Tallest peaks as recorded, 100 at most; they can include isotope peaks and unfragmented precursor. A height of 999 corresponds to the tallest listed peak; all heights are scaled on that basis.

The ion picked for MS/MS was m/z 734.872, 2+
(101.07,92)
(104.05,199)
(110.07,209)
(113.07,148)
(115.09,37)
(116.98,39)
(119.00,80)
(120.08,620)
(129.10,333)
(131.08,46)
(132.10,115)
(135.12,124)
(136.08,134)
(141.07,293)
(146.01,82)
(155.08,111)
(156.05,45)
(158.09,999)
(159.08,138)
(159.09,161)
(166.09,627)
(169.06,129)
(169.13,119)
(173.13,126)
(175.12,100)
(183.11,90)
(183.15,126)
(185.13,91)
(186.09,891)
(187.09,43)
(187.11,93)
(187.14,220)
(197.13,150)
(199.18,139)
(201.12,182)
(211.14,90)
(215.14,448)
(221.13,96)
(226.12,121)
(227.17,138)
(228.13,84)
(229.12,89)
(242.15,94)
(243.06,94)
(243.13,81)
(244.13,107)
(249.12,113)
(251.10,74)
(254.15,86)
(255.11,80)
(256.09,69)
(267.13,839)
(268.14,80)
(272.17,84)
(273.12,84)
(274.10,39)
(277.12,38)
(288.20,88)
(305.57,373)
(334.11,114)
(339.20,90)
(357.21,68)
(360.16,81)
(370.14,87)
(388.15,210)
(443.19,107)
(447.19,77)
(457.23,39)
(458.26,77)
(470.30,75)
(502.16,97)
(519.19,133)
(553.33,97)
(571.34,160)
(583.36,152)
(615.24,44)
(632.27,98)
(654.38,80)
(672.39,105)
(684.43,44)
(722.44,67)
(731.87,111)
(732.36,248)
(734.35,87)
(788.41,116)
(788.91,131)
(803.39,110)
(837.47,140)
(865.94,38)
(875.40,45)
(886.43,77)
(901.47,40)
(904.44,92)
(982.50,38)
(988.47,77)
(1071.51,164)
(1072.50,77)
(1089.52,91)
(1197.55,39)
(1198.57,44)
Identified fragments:
166.09	y(1)
267.13	y(2)
722.44	y(6)
837.47	y(7)
186.09	b(2)
273.12	b(3)
388.15	b(4)
519.19	b(5)
632.27	b(6)
875.40	b(8)
988.47	b(9)
1089.52	b(10)
249.12	y(2)-H2O
169.06	b(2)-NH3
255.11	b(3)-H2O
256.09	b(3)-NH3
370.14	b(4)-H2O
502.16	b(5)-NH3
615.24	b(6)-NH3
1071.51	b(10)-H2O
158.09	a(2)
131.08	int AS-CO
141.07	int AS-H2O
159.08	int AS
187.14	int LT-CO
197.13	int LT-H2O
201.12	int ID-CO
215.14	int LT
229.12	int ID
244.13	int DK
274.10	int ASD
334.11	int SDM
357.21	int IDK
360.16	int DMI
447.19	int SDMI
458.26	int DKLT
470.30	int IDKL
104.05	Imm-M
120.08	Imm-F
187.09	b(2)+i
268.14	y(2)+i
1072.50	b(10)-H2O+i
Top candidate: NASDMIDKLTLTF
Confidence: 99%
Modified residues: none
Theoretical neutral mass: 1467.7279 Da
Explained intensity: 57%
Backbone bonds with an ion: 11 of 12
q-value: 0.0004
Neutral mass: 1467.729 Da
Termini: one end was not made by the enzyme

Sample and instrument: The sample was sourced from Mus musculus. Sample details: treatment: pulsed SILAC heavy lysine diet. Enzyme: trypsin. How were the ions fragmented? By HCD.